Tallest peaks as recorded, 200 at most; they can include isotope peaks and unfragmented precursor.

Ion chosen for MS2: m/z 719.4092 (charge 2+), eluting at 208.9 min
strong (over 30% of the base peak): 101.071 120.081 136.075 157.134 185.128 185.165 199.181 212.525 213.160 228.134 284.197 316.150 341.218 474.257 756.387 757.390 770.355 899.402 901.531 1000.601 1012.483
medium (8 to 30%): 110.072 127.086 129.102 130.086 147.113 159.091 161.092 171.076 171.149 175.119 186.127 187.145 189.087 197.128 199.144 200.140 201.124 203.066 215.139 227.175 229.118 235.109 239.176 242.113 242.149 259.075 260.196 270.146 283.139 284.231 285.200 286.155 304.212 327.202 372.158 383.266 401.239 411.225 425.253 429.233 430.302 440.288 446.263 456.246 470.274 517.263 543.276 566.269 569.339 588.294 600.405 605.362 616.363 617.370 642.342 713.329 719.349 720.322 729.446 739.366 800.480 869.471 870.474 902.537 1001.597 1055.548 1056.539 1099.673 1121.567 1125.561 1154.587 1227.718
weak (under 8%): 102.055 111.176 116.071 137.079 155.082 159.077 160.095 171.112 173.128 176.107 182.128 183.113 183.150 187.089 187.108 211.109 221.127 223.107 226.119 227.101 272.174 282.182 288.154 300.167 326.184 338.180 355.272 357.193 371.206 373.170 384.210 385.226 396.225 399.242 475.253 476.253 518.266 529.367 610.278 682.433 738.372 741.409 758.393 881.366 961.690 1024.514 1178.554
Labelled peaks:
147.113,y1
474.257,y4
588.294,y5
756.387,y7
869.471,y8
1055.548,y9
185.128,b2
284.197,b3
383.266,b4
569.339,b5
682.433,b6
129.102,y1-H2O
130.086,y1-NH3
456.246,y4-H2O
738.372,y7-H2O
739.366,y7-NH3
157.134,a2
355.272,a4
282.182,int(LPA)
283.139,int(PAN)
385.226,int(VVW)
396.225,int(LPAN)
399.242,int(VWL)
102.055,imm E
159.091,imm W
160.095,imm W isotope
285.200,b3 isotope
757.390,y7 isotope
758.393,y7 2nd isotope
870.474,y8 isotope
Best hit: ALVVWLPANPTEK (99%)
Modifications: none
Error: +0.8 ppm
Intensity explained: 27%
Measured neutral mass: 1436.804 Da
Residues whose order the peaks leave open: A1-L2, P7-A8, P10-E12

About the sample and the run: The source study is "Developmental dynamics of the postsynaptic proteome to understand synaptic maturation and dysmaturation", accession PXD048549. The study covers Callithrix jacchus and Mus musculus. Recorded for this sample: health: normal; time: adult; extract: postsynaptic density fraction. The protein sample was treated with trypsin for digestion. The measurements used Q Exactive HF-X as the mass spectrometer and HCD for fragmentation.